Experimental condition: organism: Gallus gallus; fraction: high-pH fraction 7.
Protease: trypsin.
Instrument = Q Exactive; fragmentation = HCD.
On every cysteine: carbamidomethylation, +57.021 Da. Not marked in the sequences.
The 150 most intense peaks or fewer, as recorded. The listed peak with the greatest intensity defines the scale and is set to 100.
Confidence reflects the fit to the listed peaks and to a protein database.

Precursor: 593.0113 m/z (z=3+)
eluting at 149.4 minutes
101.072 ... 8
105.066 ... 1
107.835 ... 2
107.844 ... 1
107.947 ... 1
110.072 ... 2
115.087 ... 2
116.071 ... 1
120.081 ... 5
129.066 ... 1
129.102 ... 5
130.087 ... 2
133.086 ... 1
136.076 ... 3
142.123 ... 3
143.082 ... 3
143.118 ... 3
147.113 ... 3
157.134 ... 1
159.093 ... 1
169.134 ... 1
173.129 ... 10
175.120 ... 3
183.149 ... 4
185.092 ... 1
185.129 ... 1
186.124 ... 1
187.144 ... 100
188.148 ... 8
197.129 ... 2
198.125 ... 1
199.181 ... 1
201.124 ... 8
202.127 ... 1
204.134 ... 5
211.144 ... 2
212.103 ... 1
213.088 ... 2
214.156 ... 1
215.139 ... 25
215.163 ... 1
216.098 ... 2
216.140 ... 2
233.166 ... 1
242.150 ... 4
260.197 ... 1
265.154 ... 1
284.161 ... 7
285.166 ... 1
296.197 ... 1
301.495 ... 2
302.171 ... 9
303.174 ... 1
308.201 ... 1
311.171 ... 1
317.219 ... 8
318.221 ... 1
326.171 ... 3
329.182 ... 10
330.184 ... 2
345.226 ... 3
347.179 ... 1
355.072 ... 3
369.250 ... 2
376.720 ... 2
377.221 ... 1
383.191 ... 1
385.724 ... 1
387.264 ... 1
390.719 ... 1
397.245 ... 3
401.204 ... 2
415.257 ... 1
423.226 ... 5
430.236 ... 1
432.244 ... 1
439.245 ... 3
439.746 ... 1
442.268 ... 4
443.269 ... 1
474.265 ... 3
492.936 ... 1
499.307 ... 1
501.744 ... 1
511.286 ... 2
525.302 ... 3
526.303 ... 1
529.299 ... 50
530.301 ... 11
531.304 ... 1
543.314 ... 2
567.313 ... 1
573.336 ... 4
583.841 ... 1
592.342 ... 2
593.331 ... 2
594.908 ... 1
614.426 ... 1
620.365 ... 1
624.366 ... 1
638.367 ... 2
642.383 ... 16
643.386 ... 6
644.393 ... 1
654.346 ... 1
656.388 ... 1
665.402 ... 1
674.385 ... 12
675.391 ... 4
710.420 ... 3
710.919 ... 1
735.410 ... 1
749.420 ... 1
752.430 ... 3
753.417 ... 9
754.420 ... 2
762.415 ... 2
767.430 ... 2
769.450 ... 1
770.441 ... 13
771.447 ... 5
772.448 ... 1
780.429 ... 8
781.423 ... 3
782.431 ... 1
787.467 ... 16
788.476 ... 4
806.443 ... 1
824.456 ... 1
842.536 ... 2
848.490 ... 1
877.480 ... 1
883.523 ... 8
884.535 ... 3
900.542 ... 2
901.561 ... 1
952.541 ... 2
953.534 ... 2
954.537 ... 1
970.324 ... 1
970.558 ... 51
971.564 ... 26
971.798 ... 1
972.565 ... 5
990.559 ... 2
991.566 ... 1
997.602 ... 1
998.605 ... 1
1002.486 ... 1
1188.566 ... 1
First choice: AASKPPLDPIITVEGLR
Confidence in the match: 99%
Alternatives: none found
PTMs: none
Calculated mass: 1776.0145 Da
Precursor mass error: -1.4 ppm
Share of listed intensity explained: 22%
Bonds covered: 11 of 16
Protein match: Cysteine-rich protein 2-binding protein (KAT14, A0A8V0ZEF4)
Residues: 227-243
Organism: Gallus gallus
Marked peaks: 175.120: y1 | 345.226: y3 | 474.265: y4 | 573.336: y5 | 674.385: y6 | 787.467: y7 | 900.542: y8 | 997.602: y9 | 499.307: y9++ | 710.420: y13++ | 143.082: b2 | 665.402: b7 | 780.429: b8 | 390.719: b8++ | 877.480: b9 | 439.245: b9++ | 990.559: b10 | 329.182: y6-NH3++ | 769.450: y7-H2O | 770.441: y7-NH3 | 385.724: y7-NH3++ | 883.523: y8-NH3 | 442.268: y8-NH3++ | 212.103: b3-H2O | 762.415: b8-H2O | 430.236: b9-H2O++ | 543.314: b11-H2O++ | 115.087: a2 | 752.430: a8 | 326.171: int(PLD) | 423.226: int(PPLD) | 439.746: b9++ 13C | 675.391: y6 13C | 710.919: y13++ 13C | 771.447: y7-NH3 13C | 772.448: y7-NH3 13C2 | 788.476: y7 13C | 991.566: b10 13C | 998.605: y9 13C
Probable co-eluting peptide: TISLQIPDLGK (2+, m/z 592.85): 147.113: y1 | 204.134: y2 | 215.139: b2 | 302.171: b3 | 317.219: y3 | 415.257: b4 | 432.244: y4 | 529.299: y5 | 642.383: y6 | 970.558: y9